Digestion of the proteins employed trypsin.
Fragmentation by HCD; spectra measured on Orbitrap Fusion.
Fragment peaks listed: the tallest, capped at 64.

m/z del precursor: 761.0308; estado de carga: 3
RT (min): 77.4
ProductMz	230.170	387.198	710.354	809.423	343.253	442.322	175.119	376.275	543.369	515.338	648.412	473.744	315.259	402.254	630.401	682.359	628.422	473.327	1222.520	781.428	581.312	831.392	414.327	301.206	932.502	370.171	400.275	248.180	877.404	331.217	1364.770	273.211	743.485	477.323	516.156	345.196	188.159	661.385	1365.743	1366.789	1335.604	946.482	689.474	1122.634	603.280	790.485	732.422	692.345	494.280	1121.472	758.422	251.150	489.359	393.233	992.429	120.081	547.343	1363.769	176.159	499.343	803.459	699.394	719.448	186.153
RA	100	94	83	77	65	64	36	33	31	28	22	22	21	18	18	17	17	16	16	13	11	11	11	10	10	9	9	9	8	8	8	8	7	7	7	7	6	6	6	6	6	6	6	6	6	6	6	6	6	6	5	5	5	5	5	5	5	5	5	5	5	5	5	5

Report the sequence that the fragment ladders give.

Precursor: m/z 761.0308; charge: 3+; neutral mass: 2280.071 Da.

y series, read from the C-terminus, beginning at water plus a proton (19.018):
y1 175.119: +156.101 = R
y3 387.198: +212.079 = a gap that may be D + P (this step gives no order)
y(n) 877.404: +490.206 = residues not identified by this step
y(n) 992.429: +115.025 = D
y(n) 1121.472: +129.043 = E
y(n) 1222.520: +101.048 = T
y(n) 1335.604: +113.084 = L/I
Last y ion to whole peptide (MH+): 945.47 = residues not identified by this step

Starting from a proton (1.007), the b series reads from the N-terminus:
b1 393.233: +392.226 = Y with the terminal +229.16
b2 494.280: +101.047 = T
b3 581.312: +87.032 = S
b4 710.354: +129.042 = E
b5 809.423: +99.069 = V
b6 946.482: +137.059 = H

Result: [TMT6plex]-YTSEVHLTED[gap 490.206][gap 212.079]R, incomplete where a mass is shown. Each L may be isoleucine.

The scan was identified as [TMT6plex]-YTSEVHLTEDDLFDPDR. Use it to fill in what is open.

Gap 490.206 -> DLFD (490.206)
Gap 212.079 -> PD (212.080)
Whole peptide: calculated 2280.075 Da, measured 2280.071.

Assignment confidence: firm
Marked peaks: 175.119 -> y1, 387.198 -> y3, 877.404 -> y7, 992.429 -> y8, 1121.472 -> y9, 1222.520 -> y10, 1335.604 -> y11, 393.233 -> b1, 494.280 -> b2, 581.312 -> b3, 710.354 -> b4, 809.423 -> b5, 946.482 -> b6, 473.744 -> b6 2+, 370.171 -> y3-NH3, 692.345 -> b4-H2O, 682.359 -> a4, 781.428 -> a5, 120.081 -> imm. F, 230.170 -> intact tag